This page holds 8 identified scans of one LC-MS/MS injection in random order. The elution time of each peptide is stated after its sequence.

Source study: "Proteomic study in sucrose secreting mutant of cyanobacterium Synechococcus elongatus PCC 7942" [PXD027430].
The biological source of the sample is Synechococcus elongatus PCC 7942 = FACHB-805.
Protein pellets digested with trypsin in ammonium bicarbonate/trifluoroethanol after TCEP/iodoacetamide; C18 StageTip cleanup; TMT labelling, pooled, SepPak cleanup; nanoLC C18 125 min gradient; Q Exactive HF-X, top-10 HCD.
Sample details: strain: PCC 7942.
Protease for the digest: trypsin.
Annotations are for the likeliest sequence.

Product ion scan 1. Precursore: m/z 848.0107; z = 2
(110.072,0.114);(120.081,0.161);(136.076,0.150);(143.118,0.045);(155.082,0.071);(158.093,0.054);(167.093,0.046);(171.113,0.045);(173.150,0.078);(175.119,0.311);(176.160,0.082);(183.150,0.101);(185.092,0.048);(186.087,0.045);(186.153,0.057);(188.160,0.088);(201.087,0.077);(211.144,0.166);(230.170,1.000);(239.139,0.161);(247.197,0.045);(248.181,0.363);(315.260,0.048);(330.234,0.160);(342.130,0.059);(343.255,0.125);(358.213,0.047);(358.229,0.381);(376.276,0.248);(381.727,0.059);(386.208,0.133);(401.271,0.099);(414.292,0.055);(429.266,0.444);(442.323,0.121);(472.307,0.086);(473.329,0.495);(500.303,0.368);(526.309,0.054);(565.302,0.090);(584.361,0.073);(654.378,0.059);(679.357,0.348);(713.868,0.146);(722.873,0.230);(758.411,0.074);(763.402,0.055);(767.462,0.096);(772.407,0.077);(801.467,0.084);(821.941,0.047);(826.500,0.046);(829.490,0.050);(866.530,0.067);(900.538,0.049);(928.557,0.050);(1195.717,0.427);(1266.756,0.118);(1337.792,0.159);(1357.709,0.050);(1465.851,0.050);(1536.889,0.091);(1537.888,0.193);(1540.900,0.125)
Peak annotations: 175.119 is y1 | 829.490 is y8 | 928.557 is y9 | 1195.717 is y12 | 1266.756 is y13 | 1337.792 is y14 | 358.229 is b1 | 429.266 is b2 | 500.303 is b3 | 654.378 is b5 | 767.462 is b6 | 866.530 is b7 | 158.093 is y1-NH3 | 330.234 is a1 | 401.271 is a2 | 472.307 is a3 | 230.170 is whole tag
Proposed peptides:
1) (tmt)-QAAPGLVQGLSGLVR - 0.99
Retention time: 68.8 min

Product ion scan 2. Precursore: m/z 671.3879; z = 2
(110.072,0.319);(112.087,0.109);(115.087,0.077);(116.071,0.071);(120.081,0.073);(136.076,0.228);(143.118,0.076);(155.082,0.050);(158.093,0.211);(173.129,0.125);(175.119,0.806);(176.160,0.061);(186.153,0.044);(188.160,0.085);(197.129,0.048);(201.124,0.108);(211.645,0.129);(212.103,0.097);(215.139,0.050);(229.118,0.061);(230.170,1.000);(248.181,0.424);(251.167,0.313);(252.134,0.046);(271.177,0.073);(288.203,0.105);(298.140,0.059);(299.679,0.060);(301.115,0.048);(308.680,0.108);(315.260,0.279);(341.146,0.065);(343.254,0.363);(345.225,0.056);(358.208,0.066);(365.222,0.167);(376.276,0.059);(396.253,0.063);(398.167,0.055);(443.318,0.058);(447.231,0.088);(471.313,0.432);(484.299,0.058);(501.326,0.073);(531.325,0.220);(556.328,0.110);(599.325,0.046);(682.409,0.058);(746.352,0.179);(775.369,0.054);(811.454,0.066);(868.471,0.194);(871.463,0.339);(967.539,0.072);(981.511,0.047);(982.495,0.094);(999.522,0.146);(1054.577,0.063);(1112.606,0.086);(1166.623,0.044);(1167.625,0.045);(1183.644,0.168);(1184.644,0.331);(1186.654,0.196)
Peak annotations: 175.119 is y1 | 288.203 is y2 | 531.325 is y5 | 871.463 is y8 | 999.522 is y9 | 343.254 is b1 | 471.313 is b2 | 682.409 is b4 | 811.454 is b5 | 868.471 is b6 | 967.539 is b7 | 1054.577 is b8 | 158.093 is y1-NH3 | 271.177 is y2-NH3 | 358.208 is y3-NH3 | 981.511 is y9-H2O | 982.495 is y9-NH3 | 315.260 is a1 | 443.318 is a2 | 301.115 is int NEG | 341.146 is int PNE | 398.167 is int PNEG | 112.087 is immonium R-NH3 | 230.170 is whole tag
Proposed peptides:
1) (tmt)-IQPNEGVSLR - 0.99
Retention time: 38.1 min

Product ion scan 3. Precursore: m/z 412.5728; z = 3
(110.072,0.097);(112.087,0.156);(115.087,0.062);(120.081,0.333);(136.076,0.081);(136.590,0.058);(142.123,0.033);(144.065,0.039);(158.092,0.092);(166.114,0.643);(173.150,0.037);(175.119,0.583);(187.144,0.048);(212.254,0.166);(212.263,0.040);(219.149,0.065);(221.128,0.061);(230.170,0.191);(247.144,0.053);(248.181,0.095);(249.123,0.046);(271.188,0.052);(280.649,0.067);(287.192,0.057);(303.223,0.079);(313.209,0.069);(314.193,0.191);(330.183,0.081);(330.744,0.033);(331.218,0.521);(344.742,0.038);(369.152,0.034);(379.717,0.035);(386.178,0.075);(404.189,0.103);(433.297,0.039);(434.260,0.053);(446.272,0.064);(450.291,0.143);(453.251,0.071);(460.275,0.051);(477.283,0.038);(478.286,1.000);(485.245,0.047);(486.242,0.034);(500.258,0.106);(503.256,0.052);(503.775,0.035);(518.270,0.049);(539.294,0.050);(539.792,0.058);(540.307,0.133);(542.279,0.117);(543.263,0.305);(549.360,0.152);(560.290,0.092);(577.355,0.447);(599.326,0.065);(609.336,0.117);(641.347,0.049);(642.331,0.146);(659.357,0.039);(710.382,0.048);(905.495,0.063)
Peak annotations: 175.119 is y1 | 166.114 is y2²⁺ | 560.290 is y5 | 280.649 is y5²⁺ | 659.357 is y6 | 330.183 is y6²⁺ | 379.717 is y7²⁺ | 453.251 is y8²⁺ | 331.218 is b1 | 478.286 is b2 | 577.355 is b3 | 905.495 is b7 | 158.092 is y1-NH3 | 313.209 is y2-H2O | 314.193 is y2-NH3 | 486.242 is y4-NH3 | 542.279 is y5-H2O | 543.263 is y5-NH3 | 641.347 is y6-H2O | 642.331 is y6-NH3 | 460.275 is b2-H2O | 303.223 is a1 | 450.291 is a2 | 549.360 is a3 | 219.149 is int FV-CO | 247.144 is int FV | 386.178 is int GGDR | 112.087 is immonium R-NH3 | 120.081 is immonium F | 230.170 is whole tag
Proposed peptides:
1) (tmt)-TFVVGGDRR - 0.99
Retention time: 23.0 min

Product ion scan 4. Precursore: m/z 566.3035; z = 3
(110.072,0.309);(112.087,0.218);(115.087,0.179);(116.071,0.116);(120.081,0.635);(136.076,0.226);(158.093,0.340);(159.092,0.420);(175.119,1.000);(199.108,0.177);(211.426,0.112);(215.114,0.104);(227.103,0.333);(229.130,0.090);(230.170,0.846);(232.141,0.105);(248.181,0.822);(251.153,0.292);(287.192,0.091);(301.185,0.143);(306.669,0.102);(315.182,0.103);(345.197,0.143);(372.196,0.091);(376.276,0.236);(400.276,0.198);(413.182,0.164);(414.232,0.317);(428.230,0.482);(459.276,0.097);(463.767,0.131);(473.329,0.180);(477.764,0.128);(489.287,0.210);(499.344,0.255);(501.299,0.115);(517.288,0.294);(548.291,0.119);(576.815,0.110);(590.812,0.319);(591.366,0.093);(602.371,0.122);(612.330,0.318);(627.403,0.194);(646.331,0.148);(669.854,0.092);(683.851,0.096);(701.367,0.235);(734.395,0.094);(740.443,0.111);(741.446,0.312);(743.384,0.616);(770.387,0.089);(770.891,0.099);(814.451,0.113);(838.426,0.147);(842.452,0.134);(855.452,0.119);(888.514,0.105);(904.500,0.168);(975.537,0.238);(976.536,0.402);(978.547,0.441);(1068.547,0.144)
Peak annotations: 175.119 is y1 | 232.141 is y2 | 517.288 is y4 | 646.331 is y5 | 743.384 is y6 | 372.196 is y6²⁺ | 842.452 is y7 | 1068.547 is y9 | 345.197 is b1 | 501.299 is b2 | 251.153 is b2²⁺ | 315.182 is b3²⁺ | 855.452 is b5 | 428.230 is b5²⁺ | 477.764 is b6²⁺ | 590.812 is b8²⁺ | 683.851 is b9²⁺ | 158.093 is y1-NH3 | 215.114 is y2-NH3 | 612.330 is b3-NH3 | 306.669 is b3-NH3²⁺ | 838.426 is b5-NH3 | 413.182 is int PEW | 112.087 is immonium R-NH3 | 159.092 is immonium W | 230.170 is whole tag
Proposed peptides:
1) (tmt)-DRQPEVPEWVGR - 0.99
Retention time: 39.1 min

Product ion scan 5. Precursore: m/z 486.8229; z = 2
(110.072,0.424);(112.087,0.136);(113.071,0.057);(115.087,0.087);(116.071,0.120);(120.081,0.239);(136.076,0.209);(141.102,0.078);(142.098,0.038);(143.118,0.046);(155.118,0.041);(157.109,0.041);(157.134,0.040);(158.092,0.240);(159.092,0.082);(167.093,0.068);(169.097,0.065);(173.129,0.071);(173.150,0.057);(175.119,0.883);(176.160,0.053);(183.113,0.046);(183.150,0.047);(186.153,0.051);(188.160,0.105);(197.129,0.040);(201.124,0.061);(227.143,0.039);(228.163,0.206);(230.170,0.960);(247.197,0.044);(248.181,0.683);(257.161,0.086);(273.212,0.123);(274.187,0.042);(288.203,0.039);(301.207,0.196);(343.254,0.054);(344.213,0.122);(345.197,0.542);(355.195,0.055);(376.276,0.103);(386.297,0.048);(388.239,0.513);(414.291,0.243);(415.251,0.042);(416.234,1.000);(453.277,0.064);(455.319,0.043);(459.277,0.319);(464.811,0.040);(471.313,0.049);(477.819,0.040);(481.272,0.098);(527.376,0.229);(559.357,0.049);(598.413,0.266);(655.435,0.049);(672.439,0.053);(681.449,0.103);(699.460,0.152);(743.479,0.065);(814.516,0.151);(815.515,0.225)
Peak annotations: 175.119 is y1 | 274.187 is y2 | 559.357 is y5 | 672.439 is y6 | 301.207 is b1 | 414.291 is b2 | 527.376 is b3 | 598.413 is b4 | 699.460 is b5 | 157.109 is y1-H2O | 158.092 is y1-NH3 | 257.161 is y2-NH3 | 681.449 is b5-H2O | 273.212 is a1 | 386.297 is a2 | 477.819 is p-H2O²⁺ | 112.087 is immonium R-NH3 | 230.170 is whole tag
Proposed peptides:
1) (tmt)-ALLATVR - 0.99
Retention time: 39.5 min

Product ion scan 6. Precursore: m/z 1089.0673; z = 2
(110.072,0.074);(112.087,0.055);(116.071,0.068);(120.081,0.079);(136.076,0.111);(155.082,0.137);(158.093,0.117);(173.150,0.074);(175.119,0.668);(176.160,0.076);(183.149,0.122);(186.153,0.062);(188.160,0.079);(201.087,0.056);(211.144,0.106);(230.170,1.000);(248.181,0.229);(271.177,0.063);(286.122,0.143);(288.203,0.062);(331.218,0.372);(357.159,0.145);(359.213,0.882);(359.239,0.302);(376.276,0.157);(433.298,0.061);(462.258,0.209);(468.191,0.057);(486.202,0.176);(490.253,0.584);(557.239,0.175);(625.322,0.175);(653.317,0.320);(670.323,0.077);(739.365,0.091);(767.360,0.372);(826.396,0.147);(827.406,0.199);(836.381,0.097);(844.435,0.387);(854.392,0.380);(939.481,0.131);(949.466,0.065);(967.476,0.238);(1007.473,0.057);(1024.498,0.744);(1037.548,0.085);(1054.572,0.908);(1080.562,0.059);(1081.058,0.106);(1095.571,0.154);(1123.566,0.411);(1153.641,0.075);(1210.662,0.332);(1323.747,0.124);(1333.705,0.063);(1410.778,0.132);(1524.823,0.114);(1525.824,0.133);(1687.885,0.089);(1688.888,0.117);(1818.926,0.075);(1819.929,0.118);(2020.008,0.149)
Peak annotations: 175.119 is y1 | 288.203 is y2 | 359.239 is y3 | 844.435 is y8 | 1054.572 is y10 | 1153.641 is y11 | 1210.662 is y12 | 1323.747 is y13 | 1410.778 is y14 | 1524.823 is y15 | 1687.885 is y16 | 359.213 is b1 | 490.253 is b2 | 653.317 is b3 | 767.360 is b4 | 854.392 is b5 | 967.476 is b6 | 1024.498 is b7 | 1123.566 is b8 | 1333.705 is b10 | 158.093 is y1-NH3 | 271.177 is y2-NH3 | 827.406 is y8-NH3 | 1037.548 is y10-NH3 | 836.381 is b5-H2O | 949.466 is b6-H2O | 1007.473 is b7-NH3 | 331.218 is a1 | 462.258 is a2 | 625.322 is a3 | 739.365 is a4 | 826.396 is a5 | 939.481 is a6 | 1095.571 is a8 | 1080.562 is p-NH3²⁺ | 155.082 is int PG | 183.149 is int PL-CO | 201.087 is int AE | 211.144 is int PL | 286.122 is int PGM | 357.159 is int PGMA | 486.202 is int PGMAE | 557.239 is int PGMAEA | 112.087 is immonium R-NH3 | 136.076 is immonium Y | 230.170 is whole tag | 1081.058 is p-NH3²⁺ M+1 | 1525.824 is y15 M+1 | 1688.888 is y16 M+1
Proposed peptides:
1) (tmt)-EMYNSLGVPLPGMAEAIR - 0.99
Retention time: 82.1 min

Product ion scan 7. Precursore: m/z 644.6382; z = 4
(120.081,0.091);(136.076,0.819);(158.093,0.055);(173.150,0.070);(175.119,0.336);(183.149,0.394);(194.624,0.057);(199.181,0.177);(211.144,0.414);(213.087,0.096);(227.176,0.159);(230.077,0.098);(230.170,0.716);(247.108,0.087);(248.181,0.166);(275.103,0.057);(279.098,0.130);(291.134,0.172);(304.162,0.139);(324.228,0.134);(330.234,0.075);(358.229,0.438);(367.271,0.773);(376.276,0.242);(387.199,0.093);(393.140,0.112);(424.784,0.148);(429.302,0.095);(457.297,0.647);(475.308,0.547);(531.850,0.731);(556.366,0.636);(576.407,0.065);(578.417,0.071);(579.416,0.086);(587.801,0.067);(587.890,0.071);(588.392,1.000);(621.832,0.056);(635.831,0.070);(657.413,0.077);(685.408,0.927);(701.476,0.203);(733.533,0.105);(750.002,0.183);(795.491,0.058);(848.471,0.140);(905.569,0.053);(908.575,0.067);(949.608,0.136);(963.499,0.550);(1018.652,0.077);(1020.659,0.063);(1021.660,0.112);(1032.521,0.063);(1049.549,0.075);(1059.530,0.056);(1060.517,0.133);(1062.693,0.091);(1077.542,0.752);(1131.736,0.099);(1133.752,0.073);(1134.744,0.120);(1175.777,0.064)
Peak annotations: 376.276 is y1 | 733.533 is y2 | 367.271 is y2²⁺ | 424.784 is y3²⁺ | 949.608 is y4 | 475.308 is y4²⁺ | 1062.693 is y5 | 531.850 is y5²⁺ | 1175.777 is y6 | 588.392 is y6²⁺ | 701.476 is y8²⁺ | 750.002 is y9²⁺ | 358.229 is b1 | 457.297 is b2 | 556.366 is b3 | 685.408 is b4 | 848.471 is b5 | 963.499 is b6 | 1077.542 is b7 | 1059.530 is b7-H2O | 1060.517 is b7-NH3 | 330.234 is a1 | 429.302 is a2 | 657.413 is a4 | 1049.549 is a7 | 183.149 is int PL-CO | 199.181 is int LI-CO | 211.144 is int PL | 227.176 is int LI | 230.077 is int DN | 279.098 is int YD | 324.228 is int PLI | 393.140 is int YDN | 136.076 is immonium Y | 230.170 is whole tag
Proposed peptides:
1) (tmt)-QVVEYDNPLILLTDK(tmt)K(tmt) - 0.99
Retention time: 79.9 min

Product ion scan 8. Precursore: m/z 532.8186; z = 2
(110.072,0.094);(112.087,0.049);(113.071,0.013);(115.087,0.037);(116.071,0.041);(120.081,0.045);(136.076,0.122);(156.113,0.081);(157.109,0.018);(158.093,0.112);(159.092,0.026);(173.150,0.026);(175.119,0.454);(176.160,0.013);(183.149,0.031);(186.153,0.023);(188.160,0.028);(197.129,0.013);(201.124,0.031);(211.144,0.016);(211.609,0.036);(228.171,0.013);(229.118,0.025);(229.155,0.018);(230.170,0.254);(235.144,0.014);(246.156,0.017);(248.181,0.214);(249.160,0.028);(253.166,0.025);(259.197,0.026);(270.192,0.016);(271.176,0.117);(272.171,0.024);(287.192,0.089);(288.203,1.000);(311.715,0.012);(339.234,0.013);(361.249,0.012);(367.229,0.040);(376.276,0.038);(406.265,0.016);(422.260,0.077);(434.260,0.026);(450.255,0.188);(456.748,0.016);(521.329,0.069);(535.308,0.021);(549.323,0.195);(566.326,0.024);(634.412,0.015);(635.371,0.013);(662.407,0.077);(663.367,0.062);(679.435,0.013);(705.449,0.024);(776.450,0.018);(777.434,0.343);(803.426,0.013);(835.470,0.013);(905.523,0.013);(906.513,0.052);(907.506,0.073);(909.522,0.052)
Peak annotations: 175.119 is y1 | 288.203 is y2 | 287.192 is b1 | 450.255 is b2 | 549.323 is b3 | 662.407 is b4 | 777.434 is b5 | 157.109 is y1-H2O | 158.093 is y1-NH3 | 270.192 is y2-H2O | 271.176 is y2-NH3 | 259.197 is a1 | 422.260 is a2 | 521.329 is a3 | 634.412 is a4 | 201.124 is int LD-CO | 229.118 is int LD | 112.087 is immonium R-NH3 | 136.076 is immonium Y | 230.170 is whole tag
Proposed peptides:
1) (tmt)-GYVLDLR - 0.99
Retention time: 51.2 min